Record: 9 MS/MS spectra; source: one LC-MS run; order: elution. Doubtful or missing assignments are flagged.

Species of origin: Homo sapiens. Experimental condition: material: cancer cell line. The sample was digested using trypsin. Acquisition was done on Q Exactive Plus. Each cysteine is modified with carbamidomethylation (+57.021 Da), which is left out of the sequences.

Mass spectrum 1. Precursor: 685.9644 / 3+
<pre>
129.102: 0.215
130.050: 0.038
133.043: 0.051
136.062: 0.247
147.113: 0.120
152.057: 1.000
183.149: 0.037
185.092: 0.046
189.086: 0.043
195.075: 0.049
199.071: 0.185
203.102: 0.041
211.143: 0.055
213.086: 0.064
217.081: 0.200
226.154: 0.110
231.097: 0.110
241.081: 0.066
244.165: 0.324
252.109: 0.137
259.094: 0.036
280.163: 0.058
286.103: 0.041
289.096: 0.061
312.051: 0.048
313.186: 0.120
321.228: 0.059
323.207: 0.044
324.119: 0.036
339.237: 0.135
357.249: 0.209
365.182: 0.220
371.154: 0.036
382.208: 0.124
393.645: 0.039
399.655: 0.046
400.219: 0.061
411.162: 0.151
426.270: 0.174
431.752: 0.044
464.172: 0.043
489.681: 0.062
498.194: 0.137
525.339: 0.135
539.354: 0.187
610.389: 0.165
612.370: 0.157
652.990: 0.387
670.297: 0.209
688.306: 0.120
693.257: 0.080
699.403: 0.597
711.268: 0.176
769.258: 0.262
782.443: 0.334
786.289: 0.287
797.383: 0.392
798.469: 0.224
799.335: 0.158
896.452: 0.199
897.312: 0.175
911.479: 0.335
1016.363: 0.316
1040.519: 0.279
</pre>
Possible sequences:
#1 KPLSLAGDEETECQSS[Phospho]PK (0.90)
Mass error: -7.5 ppm; Matched intensity: 40%; Cleavages seen: 13 of 17; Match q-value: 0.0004
Fragment annotation: y1 = 147.113, y2 = 244.165, y3 = 411.162, y4 = 498.194, y6 = 786.289, y6++ = 393.645, y8 = 1016.363, b2 = 226.154, b3 = 339.237, b4 = 426.270, b5 = 539.354, b6 = 610.389, b8 = 782.443, b9 = 911.479, b10 = 1040.519, y1-H2O = 129.102, y3-H3PO4 = 313.186, y4-H3PO4 = 400.219, y6-H3PO4 = 688.306, y6-NH3 = 769.258, y7-H2O = 897.312, b3-H2O = 321.228, imm. C(cam) = 133.043

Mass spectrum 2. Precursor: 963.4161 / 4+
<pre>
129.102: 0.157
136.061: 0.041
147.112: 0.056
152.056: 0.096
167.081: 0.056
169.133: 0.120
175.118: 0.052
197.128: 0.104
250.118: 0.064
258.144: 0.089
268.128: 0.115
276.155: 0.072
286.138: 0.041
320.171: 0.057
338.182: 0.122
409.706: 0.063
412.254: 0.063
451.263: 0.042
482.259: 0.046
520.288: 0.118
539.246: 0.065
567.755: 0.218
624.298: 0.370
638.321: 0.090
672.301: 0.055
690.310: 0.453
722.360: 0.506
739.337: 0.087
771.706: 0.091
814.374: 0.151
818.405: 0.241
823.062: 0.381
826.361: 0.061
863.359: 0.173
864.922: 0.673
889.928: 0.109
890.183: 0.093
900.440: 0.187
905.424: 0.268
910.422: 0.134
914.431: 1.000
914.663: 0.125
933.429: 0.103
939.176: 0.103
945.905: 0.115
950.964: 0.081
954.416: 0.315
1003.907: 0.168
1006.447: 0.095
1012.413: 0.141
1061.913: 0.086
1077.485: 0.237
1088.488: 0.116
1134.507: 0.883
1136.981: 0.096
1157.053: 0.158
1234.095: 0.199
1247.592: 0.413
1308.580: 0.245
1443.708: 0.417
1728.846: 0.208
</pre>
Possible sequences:
#1 KTS[Phospho]IKSHMS[Phospho]GS[Phospho]PGPGGSNTAPSTPVIGGSDKPGMEEK (0.20)
#2 KTS[Phospho]IKS[Phospho]HMSGS[Phospho]PGPGGSNTAPSTPVIGGSDKPGMEEK (0.20)
#3 KT[Phospho]SIKSHMS[Phospho]GS[Phospho]PGPGGSNTAPSTPVIGGSDKPGMEEK (0.15)
#4 KTSIKS[Phospho]HMS[Phospho]GS[Phospho]PGPGGSNTAPSTPVIGGSDKPGMEEK (0.10)
The doubt is over which residue is modified.
Fragment annotation (top candidate): y1 = 147.112, y2 = 276.155, y6 = 690.310, y7 = 818.405, y7++ = 409.706, y8 = 933.429, y10 = 1077.485, y10++ = 539.246, y11 = 1134.507, y11++ = 567.755, y12 = 1247.592, y12++ = 624.298, y14 = 1443.708, y14++ = 722.360, y17 = 1728.846, y17++ = 864.922, y18++ = 900.440, y19++ = 950.964, y24++ = 1157.053, y24+++ = 771.706, y26++ = 1234.095, y26+++ = 823.062, b5 = 638.321, b20++ = 1061.913, y1-H2O = 129.102, y2-H2O = 258.144, y6-H2O = 672.301, y27-H2O++ = 1308.580, b4-H3PO4 = 412.254, int. PV-CO = 169.133, int. PV = 197.128, int. PST-H2O = 268.128, int. PST = 286.138, int. PSTPV = 482.259

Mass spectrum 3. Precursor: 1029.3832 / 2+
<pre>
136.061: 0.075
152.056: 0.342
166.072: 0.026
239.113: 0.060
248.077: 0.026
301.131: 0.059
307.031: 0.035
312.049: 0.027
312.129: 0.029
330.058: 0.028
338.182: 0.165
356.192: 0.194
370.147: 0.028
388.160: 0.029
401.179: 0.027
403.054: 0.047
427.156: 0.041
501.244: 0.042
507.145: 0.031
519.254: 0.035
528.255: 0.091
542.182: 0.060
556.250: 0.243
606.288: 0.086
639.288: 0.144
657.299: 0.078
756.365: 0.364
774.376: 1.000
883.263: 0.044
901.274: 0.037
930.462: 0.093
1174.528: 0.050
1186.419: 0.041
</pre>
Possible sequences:
#1 GGQS[Phospho]DDDEDEGVPASYHTV (0.99)
Mass error: -0.8 ppm; Matched intensity: 74%; Cleavages seen: 6 of 18; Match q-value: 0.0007; Termini: one end was not made by the enzyme
Fragment annotation: y3 = 356.192, y4 = 519.254, y5 = 606.288, y7 = 774.376, y9 = 930.462, y11 = 1174.528, y3-H2O = 338.182, y4-H2O = 501.244, y7-H2O = 756.365, b4-H3PO4 = 312.129, b5-H3PO4 = 427.156, b6-H3PO4 = 542.182, b9-H3PO4 = 901.274, b12-H3PO4 = 1186.419, int. HT = 239.113, int. YH = 301.131, int. SYH-H2O = 370.147, int. SYH = 388.160, int. PASYH = 556.250, int. PASYHT = 657.299

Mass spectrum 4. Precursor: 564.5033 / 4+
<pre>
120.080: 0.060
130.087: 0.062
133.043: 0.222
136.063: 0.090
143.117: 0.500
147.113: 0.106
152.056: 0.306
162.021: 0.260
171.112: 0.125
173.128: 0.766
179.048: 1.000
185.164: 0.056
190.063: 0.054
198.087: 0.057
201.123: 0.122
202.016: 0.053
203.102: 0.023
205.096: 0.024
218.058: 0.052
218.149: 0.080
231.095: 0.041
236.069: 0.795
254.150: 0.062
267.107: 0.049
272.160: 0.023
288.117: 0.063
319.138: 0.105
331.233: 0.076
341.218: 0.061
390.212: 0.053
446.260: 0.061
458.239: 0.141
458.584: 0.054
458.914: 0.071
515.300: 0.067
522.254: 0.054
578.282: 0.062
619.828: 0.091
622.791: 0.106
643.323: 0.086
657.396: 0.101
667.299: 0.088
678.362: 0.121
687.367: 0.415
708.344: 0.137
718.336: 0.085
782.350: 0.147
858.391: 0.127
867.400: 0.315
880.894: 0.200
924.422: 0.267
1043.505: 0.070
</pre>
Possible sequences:
#1 GLTEGLHGFHVHEFGDNTAGC (0.90)
Mass error: -0.9 ppm; Matched intensity: 47%; Cleavages seen: 7 of 20; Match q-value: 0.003; Termini: one end was not made by the enzyme
Fragment annotation: y1 = 179.048, y2 = 236.069, b2 = 171.112, b3 = 272.160, b12++ = 643.323, b16++ = 867.400, b17++ = 924.422, y2-H2O = 218.058, b3-H2O = 254.150, b16-H2O++ = 858.391, a2 = 143.117, int. TE-CO = 203.102, int. GF = 205.096, int. TE = 231.095, int. HE = 267.107, int. TEG = 288.117, imm. F = 120.080, imm. C(cam) = 133.043

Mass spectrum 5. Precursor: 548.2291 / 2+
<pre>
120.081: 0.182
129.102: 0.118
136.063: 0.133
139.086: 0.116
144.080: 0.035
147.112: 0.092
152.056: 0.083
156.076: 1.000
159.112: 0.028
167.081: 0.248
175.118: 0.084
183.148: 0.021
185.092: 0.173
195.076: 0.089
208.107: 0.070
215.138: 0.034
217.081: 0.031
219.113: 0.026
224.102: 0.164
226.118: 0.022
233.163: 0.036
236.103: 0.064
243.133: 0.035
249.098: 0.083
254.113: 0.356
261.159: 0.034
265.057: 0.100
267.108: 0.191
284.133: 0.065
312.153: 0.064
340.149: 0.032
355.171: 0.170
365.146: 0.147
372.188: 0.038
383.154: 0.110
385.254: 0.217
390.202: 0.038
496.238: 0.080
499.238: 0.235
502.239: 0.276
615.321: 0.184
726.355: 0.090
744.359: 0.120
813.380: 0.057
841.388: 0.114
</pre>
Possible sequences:
#1 S[Phospho]PSELFAQH (0.80)
#2 SPS[Phospho]ELFAQH (0.20)
The doubt is over which residue is modified.
Fragment annotation (top candidate): y1 = 156.076, y2 = 284.133, y3 = 355.171, y4 = 502.239, y5 = 615.321, y6 = 744.359, b2 = 265.057, y2-NH3 = 267.108, y6-H2O = 726.355, y7-H2O = 813.380, b2-H3PO4 = 167.081, b3-H3PO4 = 254.113, b4-H3PO4 = 383.154, b5-H3PO4 = 496.238, prec-H3PO4++ = 499.238, int. PS = 185.092, int. EL-CO = 215.138, int. SE = 217.081, int. FA = 219.113, int. LF-CO = 233.163, int. EL = 243.133, int. LF = 261.159, int. ELF-H2O = 372.188, int. ELF = 390.202, imm. F = 120.081

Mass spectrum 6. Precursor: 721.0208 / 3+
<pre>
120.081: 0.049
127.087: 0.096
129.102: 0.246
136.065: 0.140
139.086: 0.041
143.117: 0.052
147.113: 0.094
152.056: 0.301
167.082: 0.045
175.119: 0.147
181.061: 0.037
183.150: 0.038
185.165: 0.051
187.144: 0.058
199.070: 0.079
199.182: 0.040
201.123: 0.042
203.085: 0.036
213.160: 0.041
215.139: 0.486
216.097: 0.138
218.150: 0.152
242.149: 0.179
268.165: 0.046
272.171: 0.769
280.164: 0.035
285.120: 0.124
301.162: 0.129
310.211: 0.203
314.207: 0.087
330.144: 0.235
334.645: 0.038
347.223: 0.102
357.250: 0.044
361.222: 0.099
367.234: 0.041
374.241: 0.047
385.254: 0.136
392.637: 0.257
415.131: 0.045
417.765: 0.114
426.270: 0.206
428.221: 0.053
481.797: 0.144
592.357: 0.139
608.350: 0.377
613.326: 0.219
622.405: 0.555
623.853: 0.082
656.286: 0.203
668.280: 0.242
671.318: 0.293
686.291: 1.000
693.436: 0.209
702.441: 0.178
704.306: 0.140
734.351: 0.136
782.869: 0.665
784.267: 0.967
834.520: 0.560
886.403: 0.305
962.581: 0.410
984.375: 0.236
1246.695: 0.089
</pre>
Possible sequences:
#1 GSRPPLILQSQS[Phospho]LPCSSPR as its M+1 isotope (0.50)
#2 GSRPPLILQS[Phospho]QSLPCSSPR as its M+1 isotope (0.15)
The doubt is over which residue is modified.
Fragment annotation (top candidate): y1 = 175.119, y2 = 272.171, b3 = 301.162, b6 = 608.350, b7++ = 361.222, b8 = 834.520, b8++ = 417.765, b9 = 962.581, b9++ = 481.797, y4-H2O = 428.221, y6-NH3 = 686.291, b12-H3PO4 = 1246.695, b12-H3PO4++ = 623.853

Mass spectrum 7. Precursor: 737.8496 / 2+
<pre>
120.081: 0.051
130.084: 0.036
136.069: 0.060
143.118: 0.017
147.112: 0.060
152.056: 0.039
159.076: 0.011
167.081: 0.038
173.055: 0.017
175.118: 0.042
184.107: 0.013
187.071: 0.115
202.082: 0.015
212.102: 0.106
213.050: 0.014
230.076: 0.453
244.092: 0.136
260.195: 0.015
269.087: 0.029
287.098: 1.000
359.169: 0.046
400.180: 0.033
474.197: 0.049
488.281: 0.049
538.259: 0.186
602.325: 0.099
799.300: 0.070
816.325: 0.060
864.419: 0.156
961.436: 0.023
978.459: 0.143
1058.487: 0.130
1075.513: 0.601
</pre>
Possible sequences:
#1 [Carbamyl]-GEGLPNFDNNNIK (0.85)
Mass error: -0.1 ppm; Matched intensity: 87%; Cleavages seen: 9 of 12; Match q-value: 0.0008
Fragment annotation: y1 = 147.112, y2 = 260.195, y4 = 488.281, y5 = 602.325, y7 = 864.419, y8 = 978.459, y9 = 1075.513, y9++ = 538.259, b2 = 230.076, b3 = 287.098, b4 = 400.180, y1-NH3 = 130.084, y8-NH3 = 961.436, y9-NH3 = 1058.487, b3-H2O = 269.087, a2 = 202.082, int. EG-CO = 159.076, int. PN-CO = 184.107, int. EG = 187.071, int. PN = 212.102, int. PNF = 359.169, int. PNFD = 474.197, imm. F = 120.081

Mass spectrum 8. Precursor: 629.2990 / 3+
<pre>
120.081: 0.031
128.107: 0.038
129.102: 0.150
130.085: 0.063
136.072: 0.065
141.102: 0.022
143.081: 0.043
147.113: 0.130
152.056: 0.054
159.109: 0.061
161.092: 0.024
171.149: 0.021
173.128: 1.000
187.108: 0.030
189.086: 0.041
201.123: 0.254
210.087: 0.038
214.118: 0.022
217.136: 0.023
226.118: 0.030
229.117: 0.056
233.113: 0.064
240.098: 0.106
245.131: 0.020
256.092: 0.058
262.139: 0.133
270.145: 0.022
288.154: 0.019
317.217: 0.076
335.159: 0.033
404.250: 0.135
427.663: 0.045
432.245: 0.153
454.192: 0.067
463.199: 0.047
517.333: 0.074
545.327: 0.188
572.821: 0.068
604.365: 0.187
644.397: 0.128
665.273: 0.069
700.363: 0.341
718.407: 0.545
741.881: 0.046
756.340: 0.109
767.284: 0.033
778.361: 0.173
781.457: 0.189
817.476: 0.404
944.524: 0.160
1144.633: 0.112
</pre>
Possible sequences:
#1 SLSTS[Phospho]GESLYHVLGLDK (0.85)
Mass error: -6.3 ppm; Matched intensity: 56%; Cleavages seen: 11 of 16
Fragment annotation: y1 = 147.113, y2 = 262.139, y4 = 432.245, y5 = 545.327, y6 = 644.397, y7 = 781.457, y8 = 944.524, y10 = 1144.633, y10++ = 572.821, b2 = 201.123, b3 = 288.154, b14++ = 756.340, y1-H2O = 129.102, y1-NH3 = 130.085, y13-H3PO4++ = 700.363, b3-H2O = 270.145, a2 = 173.128, int. ST-CO = 161.092, int. ST = 189.086, int. LD = 229.117

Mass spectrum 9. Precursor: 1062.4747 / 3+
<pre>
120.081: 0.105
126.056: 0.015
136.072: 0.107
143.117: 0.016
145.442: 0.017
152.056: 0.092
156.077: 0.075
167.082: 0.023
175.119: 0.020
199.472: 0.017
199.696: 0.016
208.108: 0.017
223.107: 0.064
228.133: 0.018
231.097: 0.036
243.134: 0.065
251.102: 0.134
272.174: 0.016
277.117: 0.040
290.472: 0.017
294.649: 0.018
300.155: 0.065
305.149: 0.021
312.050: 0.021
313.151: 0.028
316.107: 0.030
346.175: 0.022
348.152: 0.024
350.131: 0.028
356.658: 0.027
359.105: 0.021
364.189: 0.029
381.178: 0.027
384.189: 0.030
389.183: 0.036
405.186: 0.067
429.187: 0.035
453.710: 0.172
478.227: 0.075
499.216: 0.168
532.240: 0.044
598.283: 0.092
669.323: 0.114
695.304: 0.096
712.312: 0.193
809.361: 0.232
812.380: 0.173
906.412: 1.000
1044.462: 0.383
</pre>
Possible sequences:
#1 SYIEGYVPSQADVAVFEAVSS[Phospho]PPPADLCH (0.55)
#2 SYIEGYVPSQADVAVFEAVS[Phospho]SPPPADLCH (0.30)
The doubt is over which residue is modified.
Fragment annotation (top candidate): y1 = 156.077, y2 = 316.107, y3 = 429.187, y6 = 712.312, y6++ = 356.658, y7 = 809.361, y7++ = 405.186, y8 = 906.412, y8++ = 453.710, b2 = 251.102, b3 = 364.189, b7 = 812.380, b3-H2O = 346.175, b5-H2O = 532.240, b6-H2O = 695.304, a2 = 223.107, int. IE = 243.134, int. FE = 277.117, int. IEG = 300.155, int. PSQ = 313.151, int. PPAD = 381.178, int. PSQA = 384.189, int. PPPAD = 478.227, int. PSQAD = 499.216, int. PSQADV = 598.283, imm. F = 120.081